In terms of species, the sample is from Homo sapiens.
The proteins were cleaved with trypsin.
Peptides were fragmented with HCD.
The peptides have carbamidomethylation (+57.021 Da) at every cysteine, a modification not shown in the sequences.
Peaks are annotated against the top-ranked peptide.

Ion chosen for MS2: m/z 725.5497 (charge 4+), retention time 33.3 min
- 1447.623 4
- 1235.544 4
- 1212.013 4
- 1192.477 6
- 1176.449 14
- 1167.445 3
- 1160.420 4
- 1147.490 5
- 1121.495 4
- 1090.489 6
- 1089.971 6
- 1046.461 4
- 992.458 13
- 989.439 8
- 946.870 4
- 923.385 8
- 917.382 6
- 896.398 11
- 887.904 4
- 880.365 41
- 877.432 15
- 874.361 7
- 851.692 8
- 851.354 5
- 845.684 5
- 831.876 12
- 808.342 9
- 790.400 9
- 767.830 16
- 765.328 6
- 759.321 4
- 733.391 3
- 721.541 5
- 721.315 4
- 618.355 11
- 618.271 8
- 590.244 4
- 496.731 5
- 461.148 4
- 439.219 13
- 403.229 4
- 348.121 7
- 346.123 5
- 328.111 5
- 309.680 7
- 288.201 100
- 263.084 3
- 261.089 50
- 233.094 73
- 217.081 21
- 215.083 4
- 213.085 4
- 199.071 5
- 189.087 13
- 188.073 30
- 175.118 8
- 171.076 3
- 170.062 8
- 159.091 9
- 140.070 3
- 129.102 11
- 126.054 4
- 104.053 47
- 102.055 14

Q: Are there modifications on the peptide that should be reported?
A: No, none to report.

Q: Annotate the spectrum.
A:
| m/z | ion |
|---|---|
| 102.055 | imm(E) |
| 104.053 | imm(M) |
| 159.091 | imm(W) |
| 175.118 | y1 |
| 189.087 | int ES-CO |
| 199.071 | int ES-H2O |
| 213.085 | int PD |
| 217.081 | int ES |
| 233.094 | a2 |
| 261.089 | b2 |
| 288.201 | y2 |
| 309.680 | y5++ |
| 328.111 | int ESE-H2O |
| 346.123 | int ESE |
| 348.121 | b3 |
| 403.229 | y3 |
| 439.219 | y8++ |
| 461.148 | int SEED |
| 496.731 | y9++ |
| 618.271 | y11++ |
| 618.355 | y5 |
| 759.321 | y14-NH3++ |
| 765.328 | y20+++ |
| 767.830 | y14++ |
| 790.400 | y7 |
| 808.342 | y21+++ |
| 831.876 | y15++ |
| 851.354 | y22+++ |
| 851.692 | y22+++ M+1 |
| 877.432 | y8 |
| 880.365 | y23+++ |
| 896.398 | y16++ |
| 923.385 | y24+++ |
| 989.439 | y17++ |
| 992.458 | y9 |
| 1046.461 | y18++ |
| 1089.971 | y19++ |
| 1121.495 | y10 |
| 1147.490 | y20++ |
| 1212.013 | y21++ |
| 1235.544 | y11 |
| 1447.623 | y13 |

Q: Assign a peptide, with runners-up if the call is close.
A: MESEEDSNWEKSPDNEDSGDSKDIR
ID confidence: confident, 99%

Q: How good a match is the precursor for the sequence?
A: The calculated m/z equals 725.5506; accordingly, the error equals -1.3 ppm.

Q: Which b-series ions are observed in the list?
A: b2 and b3.

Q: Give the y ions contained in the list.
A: y1, y2, y3, y5, y7, y8, y9, y10, y11, y13, y14, y15, y16, y17, y18, y19, y20, y21, y22, y23 and y24.

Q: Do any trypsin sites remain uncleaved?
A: Count: 2. Location: after K11 and K22.